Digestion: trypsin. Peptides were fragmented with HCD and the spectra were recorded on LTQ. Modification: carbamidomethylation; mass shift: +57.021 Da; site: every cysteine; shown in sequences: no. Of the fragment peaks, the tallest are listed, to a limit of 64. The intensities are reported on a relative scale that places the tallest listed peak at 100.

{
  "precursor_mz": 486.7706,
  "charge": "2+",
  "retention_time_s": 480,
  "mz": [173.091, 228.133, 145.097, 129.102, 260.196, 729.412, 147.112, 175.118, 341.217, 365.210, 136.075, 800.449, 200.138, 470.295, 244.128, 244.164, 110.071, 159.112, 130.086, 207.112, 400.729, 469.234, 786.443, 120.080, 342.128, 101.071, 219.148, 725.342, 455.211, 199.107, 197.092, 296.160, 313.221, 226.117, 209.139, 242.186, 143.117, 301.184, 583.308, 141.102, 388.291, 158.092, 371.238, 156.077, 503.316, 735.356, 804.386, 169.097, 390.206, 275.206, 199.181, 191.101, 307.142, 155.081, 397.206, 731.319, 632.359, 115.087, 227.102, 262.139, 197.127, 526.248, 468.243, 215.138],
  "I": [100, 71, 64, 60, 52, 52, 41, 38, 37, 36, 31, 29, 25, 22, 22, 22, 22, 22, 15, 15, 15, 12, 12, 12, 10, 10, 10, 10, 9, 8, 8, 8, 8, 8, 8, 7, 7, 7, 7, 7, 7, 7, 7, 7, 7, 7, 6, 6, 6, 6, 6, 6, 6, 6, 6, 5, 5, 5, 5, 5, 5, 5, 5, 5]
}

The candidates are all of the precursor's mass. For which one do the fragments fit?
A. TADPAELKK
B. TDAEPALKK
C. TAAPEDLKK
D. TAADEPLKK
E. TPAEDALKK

Candidate C: TAAPEDLKK.

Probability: 99%
Fragment ions:
b2: 173.091
a2: 145.097
y1-H2O: 129.102
y6: 729.412
y1: 147.112
y6++: 365.210
y7: 800.449
b3: 244.128
y1-NH3: 130.086
y7++: 400.729
internal PED: 342.128
internal PEDL: 455.211
b3-H2O: 226.117
internal PEDLK: 583.308
y3: 388.291
y4: 503.316
y2: 275.206
b2-H2O: 155.081
y5: 632.359